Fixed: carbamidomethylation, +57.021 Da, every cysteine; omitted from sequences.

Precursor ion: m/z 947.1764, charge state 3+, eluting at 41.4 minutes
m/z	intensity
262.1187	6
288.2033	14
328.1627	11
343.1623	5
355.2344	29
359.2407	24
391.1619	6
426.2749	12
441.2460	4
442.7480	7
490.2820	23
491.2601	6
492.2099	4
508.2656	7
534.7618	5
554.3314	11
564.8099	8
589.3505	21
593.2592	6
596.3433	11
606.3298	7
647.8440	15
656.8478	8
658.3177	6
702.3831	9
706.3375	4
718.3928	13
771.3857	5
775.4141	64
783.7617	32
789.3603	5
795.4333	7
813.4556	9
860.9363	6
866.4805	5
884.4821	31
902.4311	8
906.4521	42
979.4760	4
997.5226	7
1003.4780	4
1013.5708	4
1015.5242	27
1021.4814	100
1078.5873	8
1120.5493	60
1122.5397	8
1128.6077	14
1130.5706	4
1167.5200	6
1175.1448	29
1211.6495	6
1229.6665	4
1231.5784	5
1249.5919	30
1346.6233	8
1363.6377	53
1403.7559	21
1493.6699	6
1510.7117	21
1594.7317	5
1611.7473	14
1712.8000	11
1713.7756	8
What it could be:
1. IVYDPPEPLEALVPDLPDHVIAAVEK	60%
Annotated peaks:
1078.5873 → y10+
596.3433 → y11++
1403.7559 → y13+
702.3831 → y13++
1013.5708 → y19++
1175.1448 → y22++
Likely interfering peptide: LIQAQSTAAMLTTFNEVDMGEVMALR [z=3] - y2+ 288.2033, b3+ 355.2344, y3+ 359.2407, b4+ 426.2749, y4+ 490.2820, b5+ 554.3314, y5+ 589.3505, y6+ 718.3928, y7+ 775.4141, b8+ 813.4556, b9+ 884.4821, y8+ 906.4521, b10+ 1015.5242, y9+ 1021.4814, y10+ 1120.5493, b11+ 1128.6077, b12+ 1229.6665, y11+ 1249.5919, y12+ 1363.6377, y13+ 1510.7117, y15+ 1712.8000

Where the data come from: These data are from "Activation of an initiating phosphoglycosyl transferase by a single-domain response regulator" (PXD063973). Material from Myxococcus xanthus DK 1622 was analysed. The sample: strain: DK1622 background; material: cells. The protease used was trypsin. The mass spectrometer used was Orbitrap Exploris 480, with HCD as the fragmentation method.